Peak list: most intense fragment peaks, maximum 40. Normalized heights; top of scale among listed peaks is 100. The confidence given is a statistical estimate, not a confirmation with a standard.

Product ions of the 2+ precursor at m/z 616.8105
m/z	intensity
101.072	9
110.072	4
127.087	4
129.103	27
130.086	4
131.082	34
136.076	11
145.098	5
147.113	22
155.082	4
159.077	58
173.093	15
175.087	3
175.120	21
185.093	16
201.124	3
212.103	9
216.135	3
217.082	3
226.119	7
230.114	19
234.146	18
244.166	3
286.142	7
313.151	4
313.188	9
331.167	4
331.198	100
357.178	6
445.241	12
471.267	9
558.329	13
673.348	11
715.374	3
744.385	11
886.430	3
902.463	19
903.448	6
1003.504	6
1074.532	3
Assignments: y1-18 129.10 | y1-17 130.09 | a2 131.08 | int AT-28 145.10 | y1 147.11 | int AT-18 155.08 | b2 159.08 | int AT 173.09 | int PS 185.09 | b3-18 212.10 | y2-18 216.14 | b3 230.11 | y2 234.15 | b4-18 313.15 | y3-18 313.19 | b4 331.17 | y3 331.20 | y4 445.24 | y5 558.33 | y6 673.35 | y7 744.39 | y9 902.46 | y10 1003.50 | y11 1074.53
Call: SAATGTADINPSK (prob. 0.99)
Molecular formula: C50H85N15O21; Calculated mass: 1231.6044 Da; Error: +1.6 ppm; Explained intensity: 81%; Cleavages seen: 10 of 12; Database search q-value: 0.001; Taxon: Neurospora crassa; Specificity: one end was not made by the enzyme; Stretches of unproven order: S1-A2, G5-T6

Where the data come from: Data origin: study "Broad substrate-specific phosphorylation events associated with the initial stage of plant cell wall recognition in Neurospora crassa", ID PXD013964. This sample is of Neurospora crassa origin. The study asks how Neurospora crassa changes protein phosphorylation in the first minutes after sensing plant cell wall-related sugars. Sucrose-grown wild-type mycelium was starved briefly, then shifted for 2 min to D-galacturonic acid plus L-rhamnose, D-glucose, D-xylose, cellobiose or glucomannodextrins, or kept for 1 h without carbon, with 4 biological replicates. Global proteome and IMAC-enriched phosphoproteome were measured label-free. Peptides were produced with trypsin as the protease. Analysis was carried out on Q Exactive.